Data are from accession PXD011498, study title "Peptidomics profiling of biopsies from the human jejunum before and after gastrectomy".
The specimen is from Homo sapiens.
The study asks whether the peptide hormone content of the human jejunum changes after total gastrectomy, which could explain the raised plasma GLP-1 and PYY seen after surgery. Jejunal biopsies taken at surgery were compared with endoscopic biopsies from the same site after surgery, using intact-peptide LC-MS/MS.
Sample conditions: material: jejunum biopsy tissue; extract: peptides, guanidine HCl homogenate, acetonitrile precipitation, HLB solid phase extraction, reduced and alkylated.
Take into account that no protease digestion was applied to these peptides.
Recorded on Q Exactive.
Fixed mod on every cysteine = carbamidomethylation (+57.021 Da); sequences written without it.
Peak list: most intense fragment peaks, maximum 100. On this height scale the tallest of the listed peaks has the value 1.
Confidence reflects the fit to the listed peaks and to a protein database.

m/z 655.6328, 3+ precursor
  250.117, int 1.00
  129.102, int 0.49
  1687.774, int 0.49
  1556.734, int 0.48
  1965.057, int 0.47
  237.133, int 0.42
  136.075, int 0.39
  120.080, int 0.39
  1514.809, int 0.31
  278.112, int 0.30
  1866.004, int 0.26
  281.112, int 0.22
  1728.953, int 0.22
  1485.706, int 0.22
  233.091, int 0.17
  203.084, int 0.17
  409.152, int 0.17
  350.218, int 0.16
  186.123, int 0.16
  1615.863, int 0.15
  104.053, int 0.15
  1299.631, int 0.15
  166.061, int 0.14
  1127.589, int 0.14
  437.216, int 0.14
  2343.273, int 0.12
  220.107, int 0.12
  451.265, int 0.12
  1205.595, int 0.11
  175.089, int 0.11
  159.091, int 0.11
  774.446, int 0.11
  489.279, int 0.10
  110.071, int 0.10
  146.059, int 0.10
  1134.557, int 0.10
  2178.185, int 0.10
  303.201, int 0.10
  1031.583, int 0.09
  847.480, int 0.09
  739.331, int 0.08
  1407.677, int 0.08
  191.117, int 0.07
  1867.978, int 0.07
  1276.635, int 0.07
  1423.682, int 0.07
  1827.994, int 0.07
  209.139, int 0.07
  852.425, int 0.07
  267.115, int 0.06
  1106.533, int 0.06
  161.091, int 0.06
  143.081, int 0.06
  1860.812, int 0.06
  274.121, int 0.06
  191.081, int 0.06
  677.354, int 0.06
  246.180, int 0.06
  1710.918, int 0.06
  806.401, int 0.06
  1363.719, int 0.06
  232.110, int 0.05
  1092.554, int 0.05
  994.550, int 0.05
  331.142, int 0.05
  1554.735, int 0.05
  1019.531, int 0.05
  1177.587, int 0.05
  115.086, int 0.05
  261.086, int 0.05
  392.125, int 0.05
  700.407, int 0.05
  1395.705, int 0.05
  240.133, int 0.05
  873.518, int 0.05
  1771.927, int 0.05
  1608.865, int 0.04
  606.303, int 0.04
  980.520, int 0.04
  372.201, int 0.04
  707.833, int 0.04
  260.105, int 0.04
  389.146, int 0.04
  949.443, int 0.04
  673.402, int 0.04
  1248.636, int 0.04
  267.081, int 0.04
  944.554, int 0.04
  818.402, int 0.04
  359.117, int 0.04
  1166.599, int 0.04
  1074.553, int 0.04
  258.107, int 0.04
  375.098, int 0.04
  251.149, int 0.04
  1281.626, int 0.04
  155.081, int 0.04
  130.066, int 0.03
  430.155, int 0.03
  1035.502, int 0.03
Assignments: immonium M = 104.053 | immonium F = 120.080 | immonium Y = 136.075 | a2 = 250.117 | internal AAD = 258.107 | b2-H2O = 260.105 | b2-NH3 = 261.086 | internal MAA = 274.121 | b2 = 278.112 | y2 = 281.112 | internal CVA = 331.142 | internal ADGD = 359.117 | internal MAAD = 389.146 | b3-NH3 = 392.125 | b3 = 409.152 | y12++ = 707.833 | y7 = 852.425 | y8 = 980.520 | y9 = 1127.589 | y11-H2O = 1281.626 | y11 = 1299.631 | y13 = 1485.706 | y14 = 1556.734 | y15 = 1687.774
Candidate: NYMAADGDFKIKCVAFD
Match confidence: 99%
PTMs: only the fixed ones
Molecular formula: C87H129N21O27S2
Error: -2.2 ppm
Intensity explained: 39%
Backbone bonds with an ion: 9 of 16
Order not shown by the fragments: N1-Y2, G7-D8, I11-A15, F16-D17